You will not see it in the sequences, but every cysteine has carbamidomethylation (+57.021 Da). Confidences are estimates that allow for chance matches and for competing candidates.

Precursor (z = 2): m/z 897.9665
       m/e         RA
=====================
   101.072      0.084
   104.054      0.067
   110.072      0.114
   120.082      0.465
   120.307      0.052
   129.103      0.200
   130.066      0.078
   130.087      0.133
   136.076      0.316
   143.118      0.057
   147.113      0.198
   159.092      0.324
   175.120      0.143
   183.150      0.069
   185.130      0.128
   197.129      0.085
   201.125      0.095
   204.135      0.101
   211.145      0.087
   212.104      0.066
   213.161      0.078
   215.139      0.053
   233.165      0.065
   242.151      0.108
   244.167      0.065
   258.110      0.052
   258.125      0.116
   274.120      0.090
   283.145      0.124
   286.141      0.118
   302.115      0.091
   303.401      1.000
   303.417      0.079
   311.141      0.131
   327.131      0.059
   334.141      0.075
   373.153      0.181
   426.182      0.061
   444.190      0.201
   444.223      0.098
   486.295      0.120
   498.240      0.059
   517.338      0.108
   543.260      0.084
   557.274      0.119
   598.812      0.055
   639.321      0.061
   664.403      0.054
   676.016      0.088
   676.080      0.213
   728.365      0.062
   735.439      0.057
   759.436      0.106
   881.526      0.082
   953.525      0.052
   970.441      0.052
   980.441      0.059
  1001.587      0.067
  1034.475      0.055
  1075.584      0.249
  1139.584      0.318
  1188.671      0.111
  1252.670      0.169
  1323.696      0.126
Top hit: VADWALGEAM(+15.99)AFGSLLK
Certainty: confident
PTMs: oxidation on M10; Molecular formula: C82H127N19O24S; Precursor error: +9.0 ppm; Intensity explained: 42%; Cleavages seen: 9 of 16; From protein: 2-oxoglutarate dehydrogenase, mitochondrial (Ogdh1, A8JNU6); Species: Drosophila melanogaster; Precursor neutral mass: 1793.918 Da; Order taken from the database: V1-D3, G7-E8, A9-M10, G13-L16
Peak annotations: [(104.054, "immonium M"), (120.082, "immonium F"), (129.103, "y1-H2O"), (130.087, "y1-NH3"), (143.118, "a2"), (147.113, "y1"), (159.092, "immonium W"), (242.151, "internal ALG"), (258.110, "internal GEA"), (286.141, "b3"), (373.153, "internal ADW"), (444.190, "internal ADWA"), (517.338, "y5"), (543.260, "b5"), (664.403, "y6"), (735.439, "y7"), (953.525, "y9"), (1075.584, "y11-CH4SO"), (1139.584, "y11"), (1188.671, "y12-CH4SO"), (1252.670, "y12"), (1323.696, "y13")]

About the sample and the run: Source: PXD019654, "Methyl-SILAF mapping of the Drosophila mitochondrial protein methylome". The sample was taken from Drosophila melanogaster. The sample was digested using trypsin. These are HCD spectra.